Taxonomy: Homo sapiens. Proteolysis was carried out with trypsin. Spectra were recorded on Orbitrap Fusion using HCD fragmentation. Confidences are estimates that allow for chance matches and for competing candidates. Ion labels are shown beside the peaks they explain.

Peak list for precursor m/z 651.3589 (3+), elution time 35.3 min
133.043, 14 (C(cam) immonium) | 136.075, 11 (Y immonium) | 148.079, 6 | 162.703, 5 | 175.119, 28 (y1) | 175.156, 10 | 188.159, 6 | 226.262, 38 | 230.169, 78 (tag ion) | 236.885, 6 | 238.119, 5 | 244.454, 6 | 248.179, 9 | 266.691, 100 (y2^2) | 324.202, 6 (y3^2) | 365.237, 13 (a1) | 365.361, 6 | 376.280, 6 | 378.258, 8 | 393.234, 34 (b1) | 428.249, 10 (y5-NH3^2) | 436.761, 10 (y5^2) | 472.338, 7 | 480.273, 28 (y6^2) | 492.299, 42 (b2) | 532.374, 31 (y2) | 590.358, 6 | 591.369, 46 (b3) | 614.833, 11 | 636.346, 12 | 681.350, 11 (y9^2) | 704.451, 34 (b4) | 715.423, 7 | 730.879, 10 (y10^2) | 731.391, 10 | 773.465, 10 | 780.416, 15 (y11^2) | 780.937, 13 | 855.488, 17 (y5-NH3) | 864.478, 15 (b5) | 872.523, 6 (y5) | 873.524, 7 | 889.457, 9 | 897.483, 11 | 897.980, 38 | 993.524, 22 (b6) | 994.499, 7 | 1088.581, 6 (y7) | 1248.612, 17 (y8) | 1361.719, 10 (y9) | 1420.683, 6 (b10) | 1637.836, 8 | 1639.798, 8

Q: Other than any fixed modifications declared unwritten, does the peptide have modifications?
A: Yes (a TMT 6/10/11-plex tag on the N-terminus, carbamidomethylation on C5 and a TMT 6/10/11-plex tag on K11).

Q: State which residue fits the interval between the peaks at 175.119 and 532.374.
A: A difference of 357.255 is observed; it matches lysine (K) with a TMT 6/10/11-plex tag, residue mass 357.258.

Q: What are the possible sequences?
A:
* [+229.1629]-YVVLC[+57.0215]ESPQDK[+229.1629]R	99%

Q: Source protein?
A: TBC1 domain family member 15 (TBC1D15, Q8TC07), residues 180 to 191.